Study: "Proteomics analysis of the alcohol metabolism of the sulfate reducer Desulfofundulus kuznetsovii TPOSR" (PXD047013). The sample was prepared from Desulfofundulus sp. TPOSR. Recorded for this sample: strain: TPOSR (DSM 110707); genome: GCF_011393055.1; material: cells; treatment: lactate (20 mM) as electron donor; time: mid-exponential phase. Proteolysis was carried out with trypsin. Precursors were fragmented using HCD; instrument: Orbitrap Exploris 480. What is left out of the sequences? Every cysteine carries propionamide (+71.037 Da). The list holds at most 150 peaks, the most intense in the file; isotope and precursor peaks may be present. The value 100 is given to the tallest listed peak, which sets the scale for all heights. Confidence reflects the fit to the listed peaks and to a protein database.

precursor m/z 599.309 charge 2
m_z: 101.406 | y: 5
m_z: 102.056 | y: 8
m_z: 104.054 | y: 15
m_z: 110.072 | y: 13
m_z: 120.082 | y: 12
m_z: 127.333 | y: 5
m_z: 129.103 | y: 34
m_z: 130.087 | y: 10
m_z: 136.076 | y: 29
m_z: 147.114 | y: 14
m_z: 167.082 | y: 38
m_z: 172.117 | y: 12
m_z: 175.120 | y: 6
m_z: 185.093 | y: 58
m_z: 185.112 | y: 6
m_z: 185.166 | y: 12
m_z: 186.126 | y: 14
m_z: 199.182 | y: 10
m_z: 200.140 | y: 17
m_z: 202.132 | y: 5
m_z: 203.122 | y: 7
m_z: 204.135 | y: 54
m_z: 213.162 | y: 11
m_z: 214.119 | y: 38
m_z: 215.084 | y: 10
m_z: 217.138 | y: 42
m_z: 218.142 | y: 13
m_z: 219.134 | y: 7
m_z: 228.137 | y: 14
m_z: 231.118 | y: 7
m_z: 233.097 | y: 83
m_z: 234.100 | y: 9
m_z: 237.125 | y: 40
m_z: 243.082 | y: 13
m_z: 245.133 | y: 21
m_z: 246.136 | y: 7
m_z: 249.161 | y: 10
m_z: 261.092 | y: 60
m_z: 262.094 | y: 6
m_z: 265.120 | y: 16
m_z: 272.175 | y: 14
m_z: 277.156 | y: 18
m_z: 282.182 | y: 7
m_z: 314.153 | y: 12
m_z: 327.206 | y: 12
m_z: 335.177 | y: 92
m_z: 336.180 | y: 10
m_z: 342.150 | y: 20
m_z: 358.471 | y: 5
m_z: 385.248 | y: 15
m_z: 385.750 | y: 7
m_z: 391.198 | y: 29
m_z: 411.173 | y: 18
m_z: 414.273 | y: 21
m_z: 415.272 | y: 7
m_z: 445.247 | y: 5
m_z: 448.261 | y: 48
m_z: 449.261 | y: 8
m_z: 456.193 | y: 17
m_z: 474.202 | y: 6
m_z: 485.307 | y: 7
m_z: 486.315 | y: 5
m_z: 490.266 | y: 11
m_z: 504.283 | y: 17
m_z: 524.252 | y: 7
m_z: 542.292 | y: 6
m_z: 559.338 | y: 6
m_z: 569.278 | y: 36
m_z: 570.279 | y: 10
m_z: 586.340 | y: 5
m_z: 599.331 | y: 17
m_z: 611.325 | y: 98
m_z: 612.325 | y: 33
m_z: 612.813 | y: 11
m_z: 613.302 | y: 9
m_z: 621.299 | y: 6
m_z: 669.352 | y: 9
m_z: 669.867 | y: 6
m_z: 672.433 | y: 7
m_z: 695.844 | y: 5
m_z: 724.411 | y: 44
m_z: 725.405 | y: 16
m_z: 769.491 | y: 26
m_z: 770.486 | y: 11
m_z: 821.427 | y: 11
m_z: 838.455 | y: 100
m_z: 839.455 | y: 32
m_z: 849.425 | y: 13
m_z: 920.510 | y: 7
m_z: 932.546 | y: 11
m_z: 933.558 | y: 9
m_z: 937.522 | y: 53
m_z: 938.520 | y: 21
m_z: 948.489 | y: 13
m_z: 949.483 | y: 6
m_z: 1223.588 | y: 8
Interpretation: EMVNIYIMGK
Conf.: 0.99
Intensity explained: 68%
Protein match: 2Fe-2S iron-sulfur cluster binding domain-containing protein (SAMN02745219_03088, A0A1M6L940)
Neutral mass: 1196.603 Da
Stretches of unproven order: E1-M2
Fragment assignments:
102.056,a1
104.054,imm M
129.103,y1-H2O
130.087,y1-NH3
136.076,imm Y
147.114,y1
186.126,y2-H2O
200.140,internal NI-CO
203.122,internal MV-CO
204.135,y2
214.119,internal VN
217.138,internal IM-CO
218.142,internal IM-CO iso1
228.137,internal NI
231.118,internal MV
233.097,a2
234.100,a2 iso1
243.082,b2-H2O
245.133,internal IM
246.136,internal IM iso1
249.161,internal IY-CO
261.092,b2
262.094,b2 iso1
277.156,internal IY
327.206,internal VNI
335.177,y3
336.180,y3 iso1
342.150,b3-H2O
391.198,internal NIY
448.261,y4
449.261,y4 iso1
456.193,b4-H2O
474.202,b4
490.266,internal VNIY
504.283,internal NIYI
569.278,b5-H2O
570.279,b5-H2O iso1
611.325,y5
612.325,y5 iso1
724.411,y6
821.427,y7-NH3
838.455,y7
839.455,y7 iso1
937.522,y8
938.520,y8 iso1